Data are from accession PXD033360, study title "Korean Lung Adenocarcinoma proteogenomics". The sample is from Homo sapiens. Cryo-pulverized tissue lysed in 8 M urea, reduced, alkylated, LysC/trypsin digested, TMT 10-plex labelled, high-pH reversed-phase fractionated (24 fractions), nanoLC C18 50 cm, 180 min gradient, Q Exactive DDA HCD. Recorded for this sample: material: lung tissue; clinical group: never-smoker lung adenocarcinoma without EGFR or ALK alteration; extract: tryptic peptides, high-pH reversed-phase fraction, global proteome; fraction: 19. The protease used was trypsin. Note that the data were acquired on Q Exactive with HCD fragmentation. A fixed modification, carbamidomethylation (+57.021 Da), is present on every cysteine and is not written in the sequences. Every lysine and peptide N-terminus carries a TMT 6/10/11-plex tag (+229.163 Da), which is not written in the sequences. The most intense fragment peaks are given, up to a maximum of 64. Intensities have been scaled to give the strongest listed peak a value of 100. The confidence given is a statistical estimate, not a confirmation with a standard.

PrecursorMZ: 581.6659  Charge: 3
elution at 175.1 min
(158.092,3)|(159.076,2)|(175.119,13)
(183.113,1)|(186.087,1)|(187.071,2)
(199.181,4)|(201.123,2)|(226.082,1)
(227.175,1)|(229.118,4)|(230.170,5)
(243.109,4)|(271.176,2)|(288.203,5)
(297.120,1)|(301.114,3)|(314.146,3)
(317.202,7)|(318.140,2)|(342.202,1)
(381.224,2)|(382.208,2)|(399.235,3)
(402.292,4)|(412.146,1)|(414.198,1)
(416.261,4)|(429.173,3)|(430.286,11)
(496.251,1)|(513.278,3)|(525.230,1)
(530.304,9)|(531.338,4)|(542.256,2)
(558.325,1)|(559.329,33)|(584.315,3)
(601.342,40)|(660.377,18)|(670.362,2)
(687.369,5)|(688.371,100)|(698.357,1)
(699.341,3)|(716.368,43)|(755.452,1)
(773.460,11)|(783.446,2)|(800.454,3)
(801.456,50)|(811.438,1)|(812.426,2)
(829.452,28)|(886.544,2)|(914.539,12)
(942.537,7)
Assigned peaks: 158.092 y1-NH3 | 159.076 DA-CO internal | 175.119 y1 | 186.087 AN internal | 187.071 DA internal | 199.181 LL-CO internal | 201.123 LD-CO internal | 227.175 LL internal | 229.118 LD internal | 230.170 cleaved tag | 243.109 NQ internal | 271.176 y2-NH3 | 288.203 y2 | 301.114 DAN internal | 314.146 ANQ internal | 317.202 b1 | 342.202 LLD internal | 399.235 y3-NH3 | 402.292 a2 | 414.198 LDAN internal | 416.261 y3 | 429.173 DANQ internal | 430.286 b2 | 513.278 y4-NH3 | 530.304 y4 | 531.338 a3 | 559.329 b3 | 584.315 y5-NH3 | 601.342 y5 | 660.377 a4 | 670.362 b4-H2O | 688.371 b4 | 698.357 y6-H2O | 699.341 y6-NH3 | 716.368 y6 | 773.460 a5 | 783.446 b5-H2O | 801.456 b5 | 811.438 y7-H2O | 812.426 y7-NH3 | 829.452 y7 | 886.544 a6 | 914.539 b6 | 942.537 y8
Possible sequences:
1. SLEELLLDANQLR, probability 99%
Formula: C73[13C]4H132N19[15N]O25 | Mass error: -1.1 ppm | Explained intensity: 95% | Cleavages seen: 12 of 12